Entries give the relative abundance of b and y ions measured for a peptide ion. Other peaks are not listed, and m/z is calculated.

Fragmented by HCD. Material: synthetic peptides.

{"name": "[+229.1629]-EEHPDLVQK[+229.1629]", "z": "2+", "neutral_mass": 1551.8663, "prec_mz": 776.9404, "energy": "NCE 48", "peak_list": [[359.213, 82.0, "b1"], [376.276, 27.0, "y1"], [419.201, 10.0, "b5++"], [488.255, 100.0, "b2"], [504.334, 28.0, "y2"], [603.403, 10.0, "y3"], [625.314, 31.0, "b3"], [716.487, 8.0, "y4"], [831.514, 3.0, "y5"], [837.394, 25.0, "b5"], [928.567, 9.0, "y6"]]}

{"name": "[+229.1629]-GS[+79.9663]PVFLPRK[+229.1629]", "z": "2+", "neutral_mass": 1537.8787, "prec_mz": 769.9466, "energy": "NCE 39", "peak_list": [[287.192, 71.0, "b1"], [376.276, 100.0, "y1"], [454.190, 17.0, "b2"], [532.377, 10.0, "y2"], [543.355, 38.0, "y7++"], [629.430, 41.0, "y3"], [742.514, 22.0, "y4"], [889.582, 15.0, "y5"], [1085.703, 58.0, "y7"]]}

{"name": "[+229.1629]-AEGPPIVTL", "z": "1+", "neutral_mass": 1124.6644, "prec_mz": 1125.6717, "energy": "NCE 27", "peak_list": [[301.207, 9.0, "b1"], [430.250, 46.0, "b2"], [487.271, 36.0, "b3"], [584.324, 22.0, "b4"], [639.408, 43.0, "y6"], [681.377, 2.0, "b5"], [696.429, 7.0, "y7"], [794.461, 71.0, "b6"], [825.472, 5.0, "y8"], [893.529, 100.0, "b7"], [994.577, 35.0, "b8"]]}